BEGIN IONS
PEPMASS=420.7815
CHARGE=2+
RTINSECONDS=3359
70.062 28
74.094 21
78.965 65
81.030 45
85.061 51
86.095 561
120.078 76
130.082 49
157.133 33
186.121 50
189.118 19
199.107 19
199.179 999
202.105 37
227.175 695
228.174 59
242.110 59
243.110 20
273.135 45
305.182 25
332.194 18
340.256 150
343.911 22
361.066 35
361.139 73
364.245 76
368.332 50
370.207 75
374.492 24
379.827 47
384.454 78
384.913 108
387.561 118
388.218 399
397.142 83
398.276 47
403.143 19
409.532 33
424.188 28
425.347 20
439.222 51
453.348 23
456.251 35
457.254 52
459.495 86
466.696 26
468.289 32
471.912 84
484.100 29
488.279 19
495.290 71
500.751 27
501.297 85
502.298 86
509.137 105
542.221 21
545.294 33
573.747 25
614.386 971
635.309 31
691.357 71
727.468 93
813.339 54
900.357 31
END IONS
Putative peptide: LLLIPGSK [fairly high, 90%]
Modifications: none | Molecular formula: C40H73N9O10 | Theoretical neutral mass: 839.5480 Da | Precursor error: +0.5 ppm | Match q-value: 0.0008 | Source protein: Delta-1-pyrroline-5-carboxylate dehydrogenase 12A1 (L484_007630, W9QIA3) | Protein positions: 492-499 | Measured neutral mass: 839.548 Da | Order not fixed by the main ion series: P5-K8
Fragment matches: 199.179 = a2, 614.386 = y6, 227.175 = b2, 86.095 = Imm-L/I, 388.218 = y4, 340.256 = b3, 727.468 = y7, 501.297 = y5, 364.245 = y7^2, 370.207 = y4-H2O, 453.348 = b4, 425.347 = a4

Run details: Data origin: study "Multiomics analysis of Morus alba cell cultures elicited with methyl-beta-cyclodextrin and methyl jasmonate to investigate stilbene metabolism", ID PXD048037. The sample analysed here came from Morus alba. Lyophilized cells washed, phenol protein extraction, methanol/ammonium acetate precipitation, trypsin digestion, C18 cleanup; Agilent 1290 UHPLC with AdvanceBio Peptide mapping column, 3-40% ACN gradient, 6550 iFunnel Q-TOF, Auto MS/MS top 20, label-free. Conditions of this sample: material: suspension culture cells; extract: total protein, phenol extraction, tryptic digest; treatment: control (unelicited); time: 24 h. enzyme=trypsin. These are CID spectra acquired on 6550 iFunnel Q-TOF LC/MS.